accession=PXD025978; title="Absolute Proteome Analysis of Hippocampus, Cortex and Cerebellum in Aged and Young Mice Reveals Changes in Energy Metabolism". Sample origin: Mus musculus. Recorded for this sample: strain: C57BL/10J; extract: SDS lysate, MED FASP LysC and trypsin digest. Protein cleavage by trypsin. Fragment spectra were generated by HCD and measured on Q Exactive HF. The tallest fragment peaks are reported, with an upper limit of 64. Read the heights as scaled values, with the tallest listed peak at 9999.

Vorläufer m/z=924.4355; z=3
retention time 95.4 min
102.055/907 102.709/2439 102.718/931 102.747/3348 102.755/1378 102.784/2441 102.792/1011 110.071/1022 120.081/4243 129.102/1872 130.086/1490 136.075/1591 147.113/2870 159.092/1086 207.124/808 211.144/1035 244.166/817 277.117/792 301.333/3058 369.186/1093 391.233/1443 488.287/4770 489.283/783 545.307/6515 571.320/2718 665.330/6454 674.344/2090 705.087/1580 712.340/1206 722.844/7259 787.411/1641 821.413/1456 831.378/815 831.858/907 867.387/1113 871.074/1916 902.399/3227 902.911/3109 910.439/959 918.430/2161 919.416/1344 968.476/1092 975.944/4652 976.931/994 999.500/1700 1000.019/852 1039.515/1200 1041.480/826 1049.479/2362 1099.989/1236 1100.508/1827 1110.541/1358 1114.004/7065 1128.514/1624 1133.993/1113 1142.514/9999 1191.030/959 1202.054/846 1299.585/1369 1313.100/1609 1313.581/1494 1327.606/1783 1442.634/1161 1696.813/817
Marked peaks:
y1 +K	147.113
y3 +PF	391.233
y4 +P	488.287
y5 +G	545.307
y6 +E	674.344
y7 +F	821.413
y8 +F	968.476
y9 +A	1039.515
y10 +A	1110.541
y12 +NC	1327.606
y13 +D	1442.634
y22(2+)	1202.054
b3 +[-17.0265]-QTR	369.186
b12(2+)	665.330
b13(2+) +D	722.844
b15(2+) +NC	831.378
b17(2+) +AA	902.399
b18(2+) +F	975.944
b19(2+) +F	1049.479
b20(2+) +E	1114.004
b21(2+) +G	1142.514
b22(2+) +P	1191.030
b24(2+) +PF	1313.100
y1-18	129.102
y1-17	130.086
b21-17(2+)	1133.993
prec-18(3+)	918.430
internal FE	277.117
Imm-E	102.055
Imm-F	120.081
Imm-Y	136.075
Top hit: [-17.0265]-QTRPYRLATGSDDNCAAFFEGPPFK (0.99)
Modifications: cyclisation to pyroglutamate on the N-terminus; Molecular formula: C124H179N33O38S; Calculated monoisotopic mass: 2770.2809 Da; Error: +1.3 ppm; Bond coverage: 12 of 24; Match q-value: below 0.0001; Protein: WD repeat-containing protein 1 (Wdr1, O88342); Protein positions: 156-180; Protein's organism: Mus musculus; Residues whose order the peaks leave open: Q1-R3, P4-D12, N14-C15, P23-F24